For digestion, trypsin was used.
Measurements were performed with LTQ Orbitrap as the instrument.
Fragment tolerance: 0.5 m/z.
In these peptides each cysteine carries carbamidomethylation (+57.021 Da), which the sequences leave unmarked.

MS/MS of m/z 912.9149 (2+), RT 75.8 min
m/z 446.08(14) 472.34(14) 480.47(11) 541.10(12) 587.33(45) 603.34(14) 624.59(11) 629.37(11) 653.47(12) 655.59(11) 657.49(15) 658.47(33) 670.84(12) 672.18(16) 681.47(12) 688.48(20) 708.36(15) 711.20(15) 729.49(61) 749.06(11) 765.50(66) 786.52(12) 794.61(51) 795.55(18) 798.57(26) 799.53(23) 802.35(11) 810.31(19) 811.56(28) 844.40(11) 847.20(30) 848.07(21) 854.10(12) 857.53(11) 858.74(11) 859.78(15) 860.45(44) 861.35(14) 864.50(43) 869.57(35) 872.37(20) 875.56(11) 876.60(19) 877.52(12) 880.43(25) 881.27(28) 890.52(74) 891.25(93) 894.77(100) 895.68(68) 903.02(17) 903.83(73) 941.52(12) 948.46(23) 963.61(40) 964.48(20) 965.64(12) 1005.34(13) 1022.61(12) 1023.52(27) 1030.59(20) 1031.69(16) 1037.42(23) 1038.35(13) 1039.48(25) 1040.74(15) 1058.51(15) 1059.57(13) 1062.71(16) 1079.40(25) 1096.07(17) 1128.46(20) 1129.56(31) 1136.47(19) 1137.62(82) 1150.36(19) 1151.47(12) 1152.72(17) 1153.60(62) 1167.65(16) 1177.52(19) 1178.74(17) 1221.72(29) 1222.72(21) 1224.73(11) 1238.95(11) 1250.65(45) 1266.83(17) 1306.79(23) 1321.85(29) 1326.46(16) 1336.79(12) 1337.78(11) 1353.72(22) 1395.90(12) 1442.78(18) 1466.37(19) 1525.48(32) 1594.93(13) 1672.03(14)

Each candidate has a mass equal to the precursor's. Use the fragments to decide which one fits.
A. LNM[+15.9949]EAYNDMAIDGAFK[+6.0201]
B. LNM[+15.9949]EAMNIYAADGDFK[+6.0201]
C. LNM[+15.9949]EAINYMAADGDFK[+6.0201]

Selected: C, LNM[+15.9949]EAINYMAADGDFK[+6.0201]. Matched ions (b and y): 5 for A, 13 for B and 18 for C.

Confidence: 95%
Ions assigned:
1137.62  y10+
903.83  precursor-H2O++
729.49  y7+
587.33  y5+
1250.65  y11+
860.45  y8+
658.47  y6+
1525.48  b14+
1321.85  y12+
1023.52  y9+
948.46  b8-NH3+
1353.72  b12+
688.48  b6+
1167.65  b10+
861.35  y8+ isotope
472.34  y4+
802.35  b7+